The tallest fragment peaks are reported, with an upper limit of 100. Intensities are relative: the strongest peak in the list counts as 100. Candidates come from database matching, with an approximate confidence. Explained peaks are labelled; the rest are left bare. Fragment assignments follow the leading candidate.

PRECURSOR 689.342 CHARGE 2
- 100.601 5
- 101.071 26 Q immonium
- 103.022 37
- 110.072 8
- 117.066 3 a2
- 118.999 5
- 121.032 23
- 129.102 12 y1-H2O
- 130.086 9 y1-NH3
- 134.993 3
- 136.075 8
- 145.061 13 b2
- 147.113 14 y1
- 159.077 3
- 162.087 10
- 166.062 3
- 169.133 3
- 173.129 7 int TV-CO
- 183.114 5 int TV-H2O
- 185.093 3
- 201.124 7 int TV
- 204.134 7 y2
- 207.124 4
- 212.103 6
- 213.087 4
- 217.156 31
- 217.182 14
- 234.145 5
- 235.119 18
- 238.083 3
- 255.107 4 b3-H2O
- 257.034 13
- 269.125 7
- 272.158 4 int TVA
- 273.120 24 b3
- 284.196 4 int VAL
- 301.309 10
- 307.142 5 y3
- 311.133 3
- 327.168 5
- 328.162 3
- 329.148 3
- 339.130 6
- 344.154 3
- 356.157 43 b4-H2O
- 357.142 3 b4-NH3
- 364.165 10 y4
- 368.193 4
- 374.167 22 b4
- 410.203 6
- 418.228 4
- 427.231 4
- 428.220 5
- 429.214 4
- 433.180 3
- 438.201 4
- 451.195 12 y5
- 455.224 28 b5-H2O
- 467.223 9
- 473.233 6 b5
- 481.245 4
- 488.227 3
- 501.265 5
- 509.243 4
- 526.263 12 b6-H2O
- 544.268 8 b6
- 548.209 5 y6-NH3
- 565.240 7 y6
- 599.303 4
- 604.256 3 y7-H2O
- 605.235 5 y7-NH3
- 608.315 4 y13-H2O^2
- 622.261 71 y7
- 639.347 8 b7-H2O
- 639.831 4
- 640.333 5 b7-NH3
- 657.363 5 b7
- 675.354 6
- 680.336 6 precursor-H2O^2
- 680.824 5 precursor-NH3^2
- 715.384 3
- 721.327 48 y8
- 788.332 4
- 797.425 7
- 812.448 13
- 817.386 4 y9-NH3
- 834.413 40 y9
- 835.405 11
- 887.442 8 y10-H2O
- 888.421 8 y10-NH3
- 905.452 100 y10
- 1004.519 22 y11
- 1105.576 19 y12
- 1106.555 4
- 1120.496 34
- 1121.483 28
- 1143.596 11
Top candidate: SGQTVALVGNSGCGK
Chance of being right: 0.99
Not ruled out: none in contention
Modified residues: none
Elemental formula: C55H96N18O21S
Share of listed intensity explained: 60%
Cleavages seen: 13 of 14
Precursor neutral mass: 1376.669 Da
Order not shown by the fragments: S1-G2

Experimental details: Organism: Mus musculus. The sample: strain: C57BL/10J; extract: SDS lysate, MED FASP LysC and trypsin digest. Digestion: trypsin. The measurements used Q Exactive HF as the mass spectrometer and HCD for fragmentation.